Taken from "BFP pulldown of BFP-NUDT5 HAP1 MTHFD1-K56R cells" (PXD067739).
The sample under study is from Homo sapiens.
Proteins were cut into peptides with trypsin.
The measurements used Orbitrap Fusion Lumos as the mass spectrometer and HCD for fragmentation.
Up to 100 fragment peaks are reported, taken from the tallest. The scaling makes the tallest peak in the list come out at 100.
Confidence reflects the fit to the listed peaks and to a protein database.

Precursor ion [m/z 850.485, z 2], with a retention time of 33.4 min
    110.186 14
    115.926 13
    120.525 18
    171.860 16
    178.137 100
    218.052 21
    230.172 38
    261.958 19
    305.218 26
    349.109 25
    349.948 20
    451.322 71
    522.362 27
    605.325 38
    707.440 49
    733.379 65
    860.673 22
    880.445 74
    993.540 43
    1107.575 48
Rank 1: (+304.21)-GNEQFINAAK(+304.21) (confidence 0.99)
Modified residues: a TMTpro tag on the N-terminus and a TMTpro tag on K10; Calculated monoisotopic mass: 1698.9550 Da; Intensity explained: 59%
Interpreted peaks:
| m/z | ion |
|---|---|
| 305.218 | tag ion |
| 451.322 | y1 |
| 522.362 | y2 |
| 605.325 | b3 |
| 707.440 | y4 |
| 733.379 | b4 |
| 880.445 | b5 |
| 993.540 | b6 |
| 1107.575 | b7 |